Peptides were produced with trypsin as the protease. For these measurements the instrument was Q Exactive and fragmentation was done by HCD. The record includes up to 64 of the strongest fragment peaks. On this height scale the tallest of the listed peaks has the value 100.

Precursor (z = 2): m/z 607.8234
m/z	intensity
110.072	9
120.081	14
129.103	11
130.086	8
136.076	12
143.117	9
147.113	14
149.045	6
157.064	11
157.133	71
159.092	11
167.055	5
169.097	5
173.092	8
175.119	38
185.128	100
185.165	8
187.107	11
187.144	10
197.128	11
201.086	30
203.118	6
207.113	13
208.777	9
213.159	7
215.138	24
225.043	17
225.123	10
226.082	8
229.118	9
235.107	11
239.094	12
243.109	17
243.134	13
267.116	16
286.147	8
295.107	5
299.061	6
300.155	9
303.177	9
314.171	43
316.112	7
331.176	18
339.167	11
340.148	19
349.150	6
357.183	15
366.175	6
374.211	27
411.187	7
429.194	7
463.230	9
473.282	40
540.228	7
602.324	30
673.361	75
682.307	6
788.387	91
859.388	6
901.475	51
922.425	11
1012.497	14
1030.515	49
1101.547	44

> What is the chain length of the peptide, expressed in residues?
The peptide has 11 residues.

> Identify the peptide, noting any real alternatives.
{"IAELDAEVAQR": 0.99}

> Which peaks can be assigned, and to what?
157.133 a2; 173.092 AE-CO internal; 175.119 y1; 185.128 b2; 201.086 AE internal; 215.138 EL-CO internal; 225.123 EL-H2O internal; 229.118 LD internal; 243.134 EL internal; 286.147 y2-NH3; 300.155 LDA internal; 303.177 y2; 314.171 b3; 316.112 DAE internal; 374.211 y3; 429.194 AELD internal; 473.282 y4; 602.324 y5; 673.361 y6; 788.387 y7; 901.475 y8; 1012.497 y9-H2O; 1030.515 y9; 1101.547 y10

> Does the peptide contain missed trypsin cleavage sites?
No site was missed.